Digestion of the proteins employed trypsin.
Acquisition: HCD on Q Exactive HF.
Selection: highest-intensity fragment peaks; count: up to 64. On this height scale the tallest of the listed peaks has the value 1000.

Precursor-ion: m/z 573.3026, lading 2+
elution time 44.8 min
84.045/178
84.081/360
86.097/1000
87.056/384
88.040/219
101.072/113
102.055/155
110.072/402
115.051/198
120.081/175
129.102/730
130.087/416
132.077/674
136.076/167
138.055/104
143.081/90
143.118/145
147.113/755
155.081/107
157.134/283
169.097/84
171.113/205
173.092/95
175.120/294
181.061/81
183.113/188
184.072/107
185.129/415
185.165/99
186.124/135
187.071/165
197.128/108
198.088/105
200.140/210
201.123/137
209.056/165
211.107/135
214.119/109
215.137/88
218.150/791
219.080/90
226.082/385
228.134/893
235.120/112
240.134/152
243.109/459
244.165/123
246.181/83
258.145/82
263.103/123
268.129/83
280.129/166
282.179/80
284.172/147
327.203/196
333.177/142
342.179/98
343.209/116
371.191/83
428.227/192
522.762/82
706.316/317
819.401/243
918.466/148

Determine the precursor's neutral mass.
Take the m/z, subtract 1.00728, multiply what remains by 2, and you get 1144.591 Da.

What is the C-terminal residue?
Lysine (K)

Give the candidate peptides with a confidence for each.
INVIYDGSHK 99%

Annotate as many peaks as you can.
86.097: immonium L/I
228.134: b(2)
147.113: y(1)
129.102: y(1)-H2O
130.087: y(1)-NH3
110.072: immonium H
87.056: immonium N
84.081: immonium K-NH3
706.316: y(6)
819.401: y(7)
88.040: immonium D
200.140: a(2)
327.203: b(3)
428.227: y(4)
136.076: immonium Y
918.466: y(8)
284.172: y(2)
211.107: b(2)-NH3

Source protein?
Remorin_C domain-containing protein (hpo-32, P91017, Caenorhabditis elegans), residues 18 to 27.

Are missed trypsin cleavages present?
Missed cleavages: none.

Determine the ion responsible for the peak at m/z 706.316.
You are looking at y(6) at m/z 706.316, which corresponds to the last 6 residues (YDGSHK), charge 1+.

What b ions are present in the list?
b2 and b3.